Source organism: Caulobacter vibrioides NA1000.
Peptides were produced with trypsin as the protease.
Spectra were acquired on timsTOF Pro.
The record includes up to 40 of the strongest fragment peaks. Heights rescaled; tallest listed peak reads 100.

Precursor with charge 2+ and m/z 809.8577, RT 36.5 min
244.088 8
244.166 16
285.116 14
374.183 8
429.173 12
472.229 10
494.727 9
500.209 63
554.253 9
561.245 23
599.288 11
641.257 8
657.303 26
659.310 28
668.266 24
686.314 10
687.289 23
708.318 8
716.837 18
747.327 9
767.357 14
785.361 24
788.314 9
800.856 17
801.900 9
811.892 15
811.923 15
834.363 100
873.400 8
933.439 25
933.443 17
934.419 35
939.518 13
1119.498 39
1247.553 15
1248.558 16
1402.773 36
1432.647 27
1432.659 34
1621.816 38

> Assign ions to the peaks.
244.088 → b3
244.166 → y2
429.173 → b5
500.209 → b6
561.245 → y5
668.266 → b7-H2O
708.318 → y13-NH3++
716.837 → y13++
747.327 → y6
767.357 → b8-H2O
785.361 → b8
800.856 → prec-H2O++
834.363 → y7
933.439 → y8
1119.498 → y9
1247.553 → y11
1248.558 → y11 iso1
1432.647 → y13

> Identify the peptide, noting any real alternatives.
DAGQGAWVSWSDDPK, probability 99%